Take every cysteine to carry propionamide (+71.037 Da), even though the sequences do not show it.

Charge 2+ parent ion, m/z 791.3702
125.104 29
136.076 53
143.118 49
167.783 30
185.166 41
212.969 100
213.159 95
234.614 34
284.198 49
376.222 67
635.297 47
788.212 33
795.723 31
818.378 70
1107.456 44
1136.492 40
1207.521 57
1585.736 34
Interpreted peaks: 818.378 [y7], 1107.456 [y9], 213.159 [b2], 376.222 [b3], 185.166 [a2], 136.076 [imm Y]
Likeliest peptide: LVYVCDPVM[+15.9949]GDQR
Confidence: 90%
Also possible: none close
Mods: oxidation on M9 | Explained intensity: 41% | Order not fixed by the main ion series: L1-V2, C5-D6, P7-R13

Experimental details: The sample was obtained from Bos taurus. The sample: strain: German Holstein; material: kidney cortex and medulla; medium: total mixed ration, 15% crude protein. Digestion of the proteins employed trypsin. The data come from Q Exactive HF.